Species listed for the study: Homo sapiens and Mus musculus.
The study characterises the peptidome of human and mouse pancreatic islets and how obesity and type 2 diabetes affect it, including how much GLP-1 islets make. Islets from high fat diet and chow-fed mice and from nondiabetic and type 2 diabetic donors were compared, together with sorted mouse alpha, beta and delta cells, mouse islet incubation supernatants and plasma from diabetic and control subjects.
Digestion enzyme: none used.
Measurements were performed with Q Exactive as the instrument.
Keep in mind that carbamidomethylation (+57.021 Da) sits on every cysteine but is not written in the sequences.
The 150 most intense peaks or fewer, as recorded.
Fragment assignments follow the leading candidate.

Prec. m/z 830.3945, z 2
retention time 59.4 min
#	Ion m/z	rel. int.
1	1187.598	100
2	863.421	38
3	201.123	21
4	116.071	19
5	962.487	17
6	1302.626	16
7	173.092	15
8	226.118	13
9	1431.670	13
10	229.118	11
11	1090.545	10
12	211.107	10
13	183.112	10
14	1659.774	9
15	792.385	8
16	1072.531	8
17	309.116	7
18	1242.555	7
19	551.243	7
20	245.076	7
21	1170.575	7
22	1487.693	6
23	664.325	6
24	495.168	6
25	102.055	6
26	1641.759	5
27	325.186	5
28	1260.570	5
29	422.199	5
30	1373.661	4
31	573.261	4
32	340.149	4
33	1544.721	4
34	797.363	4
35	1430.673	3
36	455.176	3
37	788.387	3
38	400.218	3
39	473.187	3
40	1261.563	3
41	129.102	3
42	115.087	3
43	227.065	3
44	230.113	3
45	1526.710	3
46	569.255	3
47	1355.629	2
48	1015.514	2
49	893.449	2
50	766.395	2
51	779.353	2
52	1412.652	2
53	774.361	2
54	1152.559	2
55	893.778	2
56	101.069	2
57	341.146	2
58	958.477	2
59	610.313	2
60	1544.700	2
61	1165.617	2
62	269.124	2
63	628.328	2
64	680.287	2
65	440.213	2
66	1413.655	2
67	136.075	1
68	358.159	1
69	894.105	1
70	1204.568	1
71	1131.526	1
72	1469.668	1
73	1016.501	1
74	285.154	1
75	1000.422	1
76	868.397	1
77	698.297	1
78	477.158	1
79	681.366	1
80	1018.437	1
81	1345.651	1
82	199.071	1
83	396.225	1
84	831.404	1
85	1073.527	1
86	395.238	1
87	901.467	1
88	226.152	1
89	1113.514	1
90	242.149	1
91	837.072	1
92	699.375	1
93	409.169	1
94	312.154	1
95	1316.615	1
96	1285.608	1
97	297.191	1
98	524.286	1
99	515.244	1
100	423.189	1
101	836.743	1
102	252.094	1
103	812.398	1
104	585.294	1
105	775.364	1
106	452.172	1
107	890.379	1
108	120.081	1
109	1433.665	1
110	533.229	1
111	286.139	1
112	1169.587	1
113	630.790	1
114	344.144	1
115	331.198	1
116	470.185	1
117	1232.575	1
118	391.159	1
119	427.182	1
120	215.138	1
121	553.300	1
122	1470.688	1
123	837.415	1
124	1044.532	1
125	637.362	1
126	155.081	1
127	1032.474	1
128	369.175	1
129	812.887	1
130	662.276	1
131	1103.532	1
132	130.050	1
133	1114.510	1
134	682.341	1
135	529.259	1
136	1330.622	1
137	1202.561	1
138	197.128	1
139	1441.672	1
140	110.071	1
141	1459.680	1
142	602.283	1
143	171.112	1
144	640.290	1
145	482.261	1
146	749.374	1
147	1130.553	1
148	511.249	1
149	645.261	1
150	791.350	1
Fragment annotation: 116.07 is y1 +P; 230.11 is y2 +N; 473.19 is y4 +EN; 1330.62 is y12; 1459.68 is y13 +E; 201.12 is b2 +TV; 1187.60 is b11; 1316.62 is b12 +E; 1430.67 is b13 +N; 1544.72 is b14 +N; 455.18 is y4-18; 1441.67 is y13-18; 183.11 is b2-18; 312.15 is b3-18; 1169.59 is b11-18; 1170.58 is b11-17; 585.29 is b11-18^2; 1412.65 is b13-18; 1526.71 is b14-18; 1659.77 is p; 400.22 is int. PSSK; 529.26 is int. PSSKE; 102.06 is immonium E; 1413.66 is b13-18 isotope
Possible sequences:
  TVEKSNPSSKEENNP, probability 75%
Observed mass: 1658.774 Da